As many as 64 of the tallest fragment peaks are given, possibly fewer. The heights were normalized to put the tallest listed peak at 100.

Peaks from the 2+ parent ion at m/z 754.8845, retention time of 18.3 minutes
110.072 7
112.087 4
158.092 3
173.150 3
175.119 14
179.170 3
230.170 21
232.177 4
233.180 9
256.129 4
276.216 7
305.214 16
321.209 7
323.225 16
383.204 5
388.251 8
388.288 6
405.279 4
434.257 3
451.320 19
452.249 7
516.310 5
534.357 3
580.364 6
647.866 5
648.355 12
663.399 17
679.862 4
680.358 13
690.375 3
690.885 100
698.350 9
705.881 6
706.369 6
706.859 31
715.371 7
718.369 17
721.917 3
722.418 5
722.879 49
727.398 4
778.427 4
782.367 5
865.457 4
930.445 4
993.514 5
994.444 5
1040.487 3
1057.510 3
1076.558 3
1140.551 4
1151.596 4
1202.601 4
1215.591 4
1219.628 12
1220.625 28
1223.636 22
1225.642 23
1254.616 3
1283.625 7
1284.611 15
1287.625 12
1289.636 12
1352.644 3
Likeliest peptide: (tmtpro)-M(ox)QSDM(ox)EK(tmtpro)
Certainty: 0.90
Modifications: a TMTpro tag on the N-terminus, oxidation on M1, oxidation on M5 and a TMTpro tag on K7
Precursor mass error: +2.4 ppm
Backbone bonds with an ion: 4 of 6
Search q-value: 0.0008
Taxon: Homo sapiens
Assigned peaks:
110.072 7 ?
112.087 4 ?
158.092 3 ?
173.150 3 ?
175.119 14 ?
179.170 3 ?
230.170 21 ?
232.177 4 ?
233.180 9 ?
256.129 4 ?
276.216 7 ?
305.214 16 cleaved tag
321.209 7 ?
323.225 16 ?
383.204 5 ?
388.251 8 ?
388.288 6 ?
405.279 4 ?
434.257 3 ?
451.320 19 y1
452.249 7 b1
516.310 5 b2-CH4SO
534.357 3 ?
580.364 6 y2
647.866 5 ?
648.355 12 ?
663.399 17 y3-CH4SO
679.862 4 ?
680.358 13 ?
690.375 3 ?
690.885 100 ?
698.350 9 ?
705.881 6 ?
706.369 6 ?
706.859 31 ?
715.371 7 ?
718.369 17 b4-CH4SO
721.917 3 ?
722.418 5 ?
722.879 49 parent-CH4SO++
727.398 4 y3
778.427 4 y4-CH4SO
782.367 5 b4
865.457 4 y5-CH4SO
930.445 4 ?
993.514 5 y6-CH4SO
994.444 5 b6-CH4SO
1040.487 3 y6-NH3
1057.510 3 y6
1076.558 3 ?
1140.551 4 ?
1151.596 4 ?
1202.601 4 ?
1215.591 4 ?
1219.628 12 ?
1220.625 28 ?
1223.636 22 ?
1225.642 23 ?
1254.616 3 ?
1283.625 7 ?
1284.611 15 ?
1287.625 12 ?
1289.636 12 ?
1352.644 3 ?

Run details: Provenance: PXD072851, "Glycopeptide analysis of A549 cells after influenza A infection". Sample details: organism: Homo sapiens; influenza A virus; strain: A549; material: cells; fraction: F14. Digestion was done with trypsin. Fragmentation method: HCD.